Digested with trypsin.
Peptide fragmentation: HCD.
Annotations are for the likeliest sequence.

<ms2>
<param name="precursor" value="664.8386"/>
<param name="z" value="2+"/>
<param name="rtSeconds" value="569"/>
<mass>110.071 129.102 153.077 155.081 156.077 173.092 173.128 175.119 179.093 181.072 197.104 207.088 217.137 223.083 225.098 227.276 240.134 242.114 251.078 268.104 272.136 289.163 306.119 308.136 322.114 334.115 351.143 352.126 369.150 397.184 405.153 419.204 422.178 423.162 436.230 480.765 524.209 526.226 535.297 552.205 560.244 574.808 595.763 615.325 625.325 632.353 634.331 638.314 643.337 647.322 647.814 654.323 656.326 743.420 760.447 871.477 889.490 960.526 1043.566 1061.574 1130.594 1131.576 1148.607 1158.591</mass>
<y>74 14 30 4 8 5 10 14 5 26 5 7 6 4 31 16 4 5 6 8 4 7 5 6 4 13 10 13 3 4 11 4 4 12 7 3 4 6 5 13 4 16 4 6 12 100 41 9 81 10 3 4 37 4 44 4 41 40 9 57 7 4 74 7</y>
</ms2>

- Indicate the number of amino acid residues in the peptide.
  The peptide has 11 residues.

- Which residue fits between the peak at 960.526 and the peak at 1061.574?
  The two peaks differ by 101.048; this matches threonine (T), residue mass 101.048.

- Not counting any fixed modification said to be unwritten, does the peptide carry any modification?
  Yes. Present: carbamylation on the N-terminus.

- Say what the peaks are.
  [(110.071, "imm H"), (153.077, "a1"), (155.081, "internal-TA-18"), (173.092, "internal-TA"), (175.119, "y1"), (181.072, "b1"), (268.104, "b2"), (272.136, "y2-17"), (289.163, "y2"), (351.143, "b3-18"), (369.150, "b3"), (419.204, "y3-17"), (422.178, "b4-18"), (436.230, "y3"), (480.765, "y8^2"), (535.297, "y4"), (574.808, "y10^2"), (615.325, "y5-17"), (632.353, "y5"), (656.326, "precursor-17^2"), (743.420, "y6-17"), (760.447, "y6"), (871.477, "y7-18"), (889.490, "y7"), (960.526, "y8"), (1043.566, "y9-18"), (1061.574, "y9"), (1130.594, "y10-18"), (1131.576, "y10-17"), (1148.607, "y10")]

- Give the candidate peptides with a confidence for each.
  [Carbamyl]-HSTAEKPVFNR
Confidence: very likely
Close rivals: nothing close

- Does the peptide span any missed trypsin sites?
  None were missed.